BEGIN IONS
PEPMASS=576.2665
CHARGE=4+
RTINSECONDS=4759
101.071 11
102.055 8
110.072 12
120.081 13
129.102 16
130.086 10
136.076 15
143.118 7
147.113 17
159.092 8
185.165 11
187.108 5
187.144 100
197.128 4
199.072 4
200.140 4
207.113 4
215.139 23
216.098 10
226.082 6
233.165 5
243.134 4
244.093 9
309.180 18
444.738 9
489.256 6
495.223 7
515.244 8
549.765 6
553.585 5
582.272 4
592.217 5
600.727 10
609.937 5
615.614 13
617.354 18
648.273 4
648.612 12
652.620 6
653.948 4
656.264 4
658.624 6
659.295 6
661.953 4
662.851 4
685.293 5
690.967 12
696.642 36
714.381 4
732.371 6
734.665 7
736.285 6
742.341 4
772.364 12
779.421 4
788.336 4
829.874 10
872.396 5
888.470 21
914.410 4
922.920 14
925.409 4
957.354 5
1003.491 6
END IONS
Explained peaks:
147.113  y1 +K
617.354  y4 +WRQ
309.180  y4 2+
888.470  y7 +GVD
444.738  y7 2+
1003.491  y8 +N[Deamidated]
582.272  y9 2+ +C[Carbamidomethyl]
772.364  y12 2+ +SRH
515.244  y12 3+
829.874  y13 2+ +D
553.585  y13 3+
922.920  y14 2+ +W
615.614  y14 3+
658.624  y15 3+ +E
696.642  y16 3+ +N
215.139  b2 +TL
129.102  y1-H2O
130.086  y1-NH3
914.410  y14-NH3 2+
197.128  b2-H2O
187.144  a2
216.098  int(NE-CO)
226.082  int(NE-H2O)
244.093  int(NE)
101.071  imm. Q
102.055  imm. E
110.072  imm. H
159.092  imm. W
Proposed peptide: TLNEWDSRHC[Carbamidomethyl]N[Deamidated]GVDWRQK
Probability: 99%
Mods: carbamidomethylation on C10 and deamidation on N11; Calculated monoisotopic mass: 2301.0345 Da; Share of listed intensity explained: 65%; Backbone bonds with an ion: 10 of 17; Source protein: Eukaryotic translation initiation factor 3 subunit D (EIF3D, O15371); Taxon: Homo sapiens; Measured neutral mass: 2301.037 Da

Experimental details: Species: Homo sapiens. Recorded for this sample: method: Q Exactive, LC-MS/MS. Protein digestion was performed with trypsin. Precursor fragmentation: HCD.